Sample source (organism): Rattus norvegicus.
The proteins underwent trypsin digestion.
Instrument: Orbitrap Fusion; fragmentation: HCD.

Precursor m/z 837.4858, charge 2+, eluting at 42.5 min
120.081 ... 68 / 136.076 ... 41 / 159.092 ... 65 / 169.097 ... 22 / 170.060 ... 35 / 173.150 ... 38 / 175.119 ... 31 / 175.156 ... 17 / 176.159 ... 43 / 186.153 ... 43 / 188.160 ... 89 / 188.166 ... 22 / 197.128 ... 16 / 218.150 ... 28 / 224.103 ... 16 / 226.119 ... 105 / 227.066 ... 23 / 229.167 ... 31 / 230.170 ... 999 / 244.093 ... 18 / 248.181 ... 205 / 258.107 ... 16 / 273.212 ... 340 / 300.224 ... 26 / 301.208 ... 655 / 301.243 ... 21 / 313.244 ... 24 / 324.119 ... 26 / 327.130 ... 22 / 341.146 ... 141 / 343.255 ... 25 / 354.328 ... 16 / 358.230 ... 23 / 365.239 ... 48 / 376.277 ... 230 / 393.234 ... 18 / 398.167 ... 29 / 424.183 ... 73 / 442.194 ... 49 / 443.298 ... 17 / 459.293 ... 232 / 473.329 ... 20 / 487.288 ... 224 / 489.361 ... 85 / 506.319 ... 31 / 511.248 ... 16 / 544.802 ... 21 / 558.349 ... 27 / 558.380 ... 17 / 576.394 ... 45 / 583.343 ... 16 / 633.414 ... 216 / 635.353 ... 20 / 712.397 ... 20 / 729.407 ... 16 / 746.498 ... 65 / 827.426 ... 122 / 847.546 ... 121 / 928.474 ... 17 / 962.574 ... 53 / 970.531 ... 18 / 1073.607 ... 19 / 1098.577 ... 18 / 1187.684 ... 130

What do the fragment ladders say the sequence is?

From precursor m/z 837.4858 and charge 2+, the neutral mass comes to 1672.957 Da.

The y series goes from the C-terminus, and its starting value is water plus a proton (19.018):
y1 376.277: +357.259 = K(+229.16)
y2 489.361: +113.084 = L/I
y3 576.394: +87.033 = S
y4 633.414: +57.020 = G
y5 746.498: +113.084 = L/I
y6 847.546: +101.048 = T
y7 962.574: +115.028 = D
y9 1187.684: +225.110 = a gap that may be P + Q (this step gives no order)
Spacing between the final y ion and MH+: 486.28 = a gap that may be A + W, or E + Q, after taking off the terminal +229.16 (this step gives no order)

The b-ion series, read from the N-terminus, with a start of 1.007 (one proton):
b1 301.208: +300.201 = A with the terminal +229.16
b2 487.288: +186.080 = W
b4 712.397: +225.109 = a gap that may be P + Q (this step gives no order)
b5 827.426: +115.029 = D
b6 928.474: +101.048 = T
b8 1098.577: +170.103 = a gap that may be A + V, or G + L/I (this step gives no order)
From the last b ion to the whole peptide (MH+, less water): 557.38 = an unread stretch

The steps fix (tmt)-AW[gap 225.109]DTLGSLK(tmt), where a mass stands for residues that they leave open. Leu and Ile weigh the same, so both are written L.

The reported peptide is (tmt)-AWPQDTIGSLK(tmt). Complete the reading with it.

PQ weighs 225.111, for the gap of 225.109.
Calculated mass 1672.955 Da; observed 1672.957 Da.

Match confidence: almost certain, 99%
What each peak is: 376.277 (y1); 489.361 (y2); 576.394 (y3); 633.414 (y4); 746.498 (y5); 847.546 (y6); 962.574 (y7); 1187.684 (y9); 301.208 (b1); 487.288 (b2); 712.397 (b4); 827.426 (b5); 928.474 (b6); 1098.577 (b8); 558.380 (y3-H2O); 365.239 (y5-NH3^2+); 1073.607 (y8-NH3); 273.212 (a1); 459.293 (a2); 226.119 (PQ internal); 244.093 (QD internal); 341.146 (PQD internal); 442.194 (PQDT internal); 159.092 (W immonium); 230.170 (whole tag)